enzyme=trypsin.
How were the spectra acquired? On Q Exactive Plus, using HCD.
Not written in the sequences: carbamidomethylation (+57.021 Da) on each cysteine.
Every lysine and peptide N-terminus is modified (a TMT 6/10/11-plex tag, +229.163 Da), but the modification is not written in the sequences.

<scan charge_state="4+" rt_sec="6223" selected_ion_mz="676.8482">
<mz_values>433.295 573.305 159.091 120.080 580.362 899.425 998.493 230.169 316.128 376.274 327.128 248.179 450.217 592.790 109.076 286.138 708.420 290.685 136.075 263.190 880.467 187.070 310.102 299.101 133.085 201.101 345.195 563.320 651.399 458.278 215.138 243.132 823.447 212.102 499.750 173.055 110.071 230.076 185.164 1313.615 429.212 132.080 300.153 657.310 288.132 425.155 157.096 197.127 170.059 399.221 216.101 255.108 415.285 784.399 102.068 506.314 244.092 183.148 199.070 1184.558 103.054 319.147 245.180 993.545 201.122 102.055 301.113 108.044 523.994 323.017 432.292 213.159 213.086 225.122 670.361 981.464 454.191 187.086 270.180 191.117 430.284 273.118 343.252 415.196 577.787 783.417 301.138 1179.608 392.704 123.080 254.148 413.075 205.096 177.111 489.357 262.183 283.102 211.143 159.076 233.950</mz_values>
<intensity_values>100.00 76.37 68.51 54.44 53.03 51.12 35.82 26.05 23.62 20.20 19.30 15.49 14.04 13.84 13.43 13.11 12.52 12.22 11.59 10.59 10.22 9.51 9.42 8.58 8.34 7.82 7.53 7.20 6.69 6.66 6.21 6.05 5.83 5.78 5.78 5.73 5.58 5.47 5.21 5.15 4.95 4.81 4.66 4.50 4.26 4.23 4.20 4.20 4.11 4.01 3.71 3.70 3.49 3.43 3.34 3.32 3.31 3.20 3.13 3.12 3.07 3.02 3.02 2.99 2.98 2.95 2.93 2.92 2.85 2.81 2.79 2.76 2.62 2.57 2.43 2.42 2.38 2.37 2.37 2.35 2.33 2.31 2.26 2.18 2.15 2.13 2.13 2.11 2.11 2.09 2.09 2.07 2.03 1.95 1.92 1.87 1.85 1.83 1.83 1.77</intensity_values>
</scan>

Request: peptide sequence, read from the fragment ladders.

Taking the precursor at m/z 676.8482 with its charge of 4+, we get a neutral mass of 2703.364 Da.

Start at 19.018 (water plus a proton) and follow the y series from the C-terminus:
y1 376.274: +357.256 = K(+229.16)
y2 433.295: +57.021 = G
y3 580.362: +147.067 = F
y4 651.399: +71.037 = A
y5 708.420: +57.021 = G
y6 823.447: +115.027 = D
y7 880.467: +57.020 = G
y8 993.545: +113.078 = L/I
y? 1179.608: +186.063 = a gap (could be W, or A + D, or E + G, in either order)
From the last y ion to the whole peptide (MH+): 1524.76 = residues not identified by this step

The b-ion series, read from the N-terminus, with a start of 1.007 (one proton):
b1 345.195: +344.188 = D with the terminal +229.16
b2 458.278: +113.083 = L/I
b3 573.305: +115.027 = D
b4 670.361: +97.056 = P
b5 784.399: +114.038 = N
b6 899.425: +115.026 = D
b7 998.493: +99.068 = V
b9 1313.615: +315.122 = a gap (could be E + W, in either order)

Across the two ladders, b 1313.615 to the complement of y 1179.608: 212.16 = a gap (could be L/I + V, in either order)

Result: DLDPNDV[315.122][212.16][186.063]LGDGAFGK, incomplete where a mass is shown. L = Leu or Ile.

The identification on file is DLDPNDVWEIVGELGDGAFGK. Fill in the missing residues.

The gap of 315.122 is WE, calculated 315.122.
The gap of 212.16 is IV, calculated 212.152.
The gap of 186.063 is GE, calculated 186.064.
The whole peptide comes to 2703.380 Da, against 2703.364 measured.

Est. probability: 0.99
Identified fragments: y2 = 433.295, b3 = 573.305, immonium W = 159.091, immonium F = 120.080, y3 = 580.362, b6 = 899.425, b7 = 998.493, intact tag = 230.169, internal WE = 316.128, y1 = 376.274, internal DPN = 327.128, internal VGE = 286.138, y5 = 708.420, y3^2+ = 290.685, y7 = 880.467, internal GE = 187.070, b1 = 345.195, y4 = 651.399, b2 = 458.278, internal EI-CO = 215.138, internal EI = 243.132, y6 = 823.447, internal PN = 212.102, internal GD = 173.055, internal ND = 230.076, internal IV-CO = 185.164, b9 = 1313.615, internal WEI = 429.212, internal GEL = 300.153, internal WE-CO = 288.132, internal VG = 157.096, internal EIVG = 399.221, y2-H2O = 415.285, b5 = 784.399, internal DGA = 244.092, y8 = 993.545, immonium E = 102.055, internal GDGA = 301.113, internal IV = 213.159, internal DP = 213.086, internal EI-H2O = 225.122, b4 = 670.361, b7-NH3 = 981.464, internal IVG = 270.180, a2 = 430.284, internal VWE = 415.196, y10 = 1179.608, internal FG = 205.096, internal GE-CO = 159.076